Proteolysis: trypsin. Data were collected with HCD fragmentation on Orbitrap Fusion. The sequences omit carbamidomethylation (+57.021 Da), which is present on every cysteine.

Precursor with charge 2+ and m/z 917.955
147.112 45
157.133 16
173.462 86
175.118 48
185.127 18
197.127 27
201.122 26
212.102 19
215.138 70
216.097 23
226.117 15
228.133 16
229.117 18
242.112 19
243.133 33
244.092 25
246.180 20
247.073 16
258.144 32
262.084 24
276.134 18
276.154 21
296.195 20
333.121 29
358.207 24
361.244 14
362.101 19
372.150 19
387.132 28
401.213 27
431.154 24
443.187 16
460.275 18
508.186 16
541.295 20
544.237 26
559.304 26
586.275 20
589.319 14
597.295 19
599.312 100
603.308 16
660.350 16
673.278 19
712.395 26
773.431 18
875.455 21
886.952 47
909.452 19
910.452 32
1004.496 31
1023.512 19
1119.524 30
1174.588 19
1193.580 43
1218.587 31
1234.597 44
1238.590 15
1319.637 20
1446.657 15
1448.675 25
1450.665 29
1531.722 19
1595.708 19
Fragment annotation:
mz,ion
147.11,y1+
276.15,y2+
460.28,y4+
589.32,y5+
660.35,y6+
773.43,y7+
262.08,b2+
333.12,b3+
1446.66,b13+
258.14,y2-H2O+
Ranking:
  TCAYTNHTILAEALEK (prob. 90%)
Chemical formula: C79H127N21O27S | Calculated mass: 1833.8931 Da | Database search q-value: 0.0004 | Observed mass: 1833.895 Da